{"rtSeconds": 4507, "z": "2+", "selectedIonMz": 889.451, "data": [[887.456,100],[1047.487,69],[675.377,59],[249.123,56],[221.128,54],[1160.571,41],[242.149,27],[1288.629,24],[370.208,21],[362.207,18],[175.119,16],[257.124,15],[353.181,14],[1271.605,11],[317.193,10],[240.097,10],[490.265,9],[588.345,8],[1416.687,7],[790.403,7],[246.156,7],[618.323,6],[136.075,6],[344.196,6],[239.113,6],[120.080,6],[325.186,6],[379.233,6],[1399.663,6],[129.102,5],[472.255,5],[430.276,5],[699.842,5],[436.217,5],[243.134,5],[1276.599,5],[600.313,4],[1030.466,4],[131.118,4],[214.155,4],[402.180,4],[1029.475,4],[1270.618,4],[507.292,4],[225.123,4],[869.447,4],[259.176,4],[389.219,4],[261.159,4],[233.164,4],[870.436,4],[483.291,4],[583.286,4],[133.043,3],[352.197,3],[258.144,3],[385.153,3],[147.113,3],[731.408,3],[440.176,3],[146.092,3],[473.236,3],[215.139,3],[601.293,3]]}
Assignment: TFLQQLC[Carbamidomethyl]PDSGTIAAR - confident
Molecular formula: C76H124N22O25S; Bond coverage: 13 of 15; Protein match: Galactokinase (GALK1, P51570); Location: 151-166; Species: Homo sapiens; Measured neutral mass: 1776.887 Da
Annotated peaks: 175.119 y1, 246.156 y2, 317.193 y3, 430.276 y4, 588.345 y6, 675.377 y7, 790.403 y8, 887.456 y9, 1047.487 y10, 1160.571 y11, 1288.629 y12, 1416.687 y13, 249.123 b2, 362.207 b3, 490.265 b4, 618.323 b5, 731.408 b6, 869.447 y9-H2O, 870.436 y9-NH3, 1029.475 y10-H2O, 1030.466 y10-NH3, 1270.618 y12-H2O, 1271.605 y12-NH3, 1399.663 y13-NH3, 699.842 y13-H2O++, 344.196 b3-H2O, 472.255 b4-H2O, 473.236 b4-NH3, 600.313 b5-H2O, 601.293 b5-NH3, 221.128 a2, 214.155 internal LQ-CO, 215.139 internal TI, 233.164 internal FL-CO, 242.149 internal LQ, 257.124 internal QQ, 261.159 internal FL, 370.208 internal LQQ, 389.219 internal FLQ, 402.180 internal QLC[Carbamidomethyl], 483.291 internal LQQL, 120.080 imm(F), 133.043 imm(C(cam))

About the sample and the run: Sampled organism(s): Homo sapiens. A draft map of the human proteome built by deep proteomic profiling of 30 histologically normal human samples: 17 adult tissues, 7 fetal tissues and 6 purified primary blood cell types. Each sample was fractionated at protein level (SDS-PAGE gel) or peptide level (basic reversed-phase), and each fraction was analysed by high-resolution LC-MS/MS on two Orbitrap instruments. The fragments were produced by HCD.